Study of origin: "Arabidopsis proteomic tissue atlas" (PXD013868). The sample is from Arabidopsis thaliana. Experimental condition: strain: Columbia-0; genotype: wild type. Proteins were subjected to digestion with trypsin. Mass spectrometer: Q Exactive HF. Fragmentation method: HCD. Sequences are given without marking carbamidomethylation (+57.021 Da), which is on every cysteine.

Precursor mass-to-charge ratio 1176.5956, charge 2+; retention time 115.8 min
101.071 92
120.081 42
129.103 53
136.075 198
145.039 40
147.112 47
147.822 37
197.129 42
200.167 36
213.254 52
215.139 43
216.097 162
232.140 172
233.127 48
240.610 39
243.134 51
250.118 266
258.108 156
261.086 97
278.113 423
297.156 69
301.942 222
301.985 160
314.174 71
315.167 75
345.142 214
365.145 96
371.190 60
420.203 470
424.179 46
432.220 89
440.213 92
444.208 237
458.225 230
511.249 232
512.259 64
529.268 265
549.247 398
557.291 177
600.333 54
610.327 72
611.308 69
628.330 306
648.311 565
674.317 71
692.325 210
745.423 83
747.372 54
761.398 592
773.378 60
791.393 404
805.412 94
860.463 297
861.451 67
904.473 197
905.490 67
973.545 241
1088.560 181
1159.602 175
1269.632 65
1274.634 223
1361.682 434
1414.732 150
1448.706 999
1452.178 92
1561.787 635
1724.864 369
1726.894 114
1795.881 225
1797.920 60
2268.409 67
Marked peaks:
* 101.071 = Imm-Q
* 136.075 = Imm-Y
* 215.139 = EL-CO internal
* 216.097 = SQ internal
* 232.140 = y2+
* 243.134 = EL internal
* 258.108 = QE internal
* 297.156 = b3-H2O+
* 315.167 = b3+
* 345.142 = SQE internal
* 371.190 = QEL internal
* 420.203 = y4+
* 444.208 = b4+
* 458.225 = SQEL internal
* 549.247 = y5+
* 557.291 = b5+
* 600.333 = a6+
* 610.327 = b6-H2O+
* 611.308 = b6-NH3+
* 628.330 = b6+
* 648.311 = y6+
* 761.398 = y7+
* 773.378 = b7-H2O+
* 791.393 = b7+
* 860.463 = y8+
* 904.473 = b8+
* 973.545 = y9+
* 1088.560 = y10+
* 1159.602 = y11+
* 1274.634 = y12+
* 1361.682 = y13+
* 1448.706 = y14+
* 1561.787 = y15+
* 1724.864 = y16+
* 1795.881 = y17+
Matches:
#1 VSQELAYLSSDADLVIVEGMGR (0.99)
Elemental formula: C101H166N26O36S
Error: +3.7 ppm
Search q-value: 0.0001
Precursor neutral mass: 2351.177 Da
Order not shown by the fragments: V1-Q3, G19-M20, G21-R22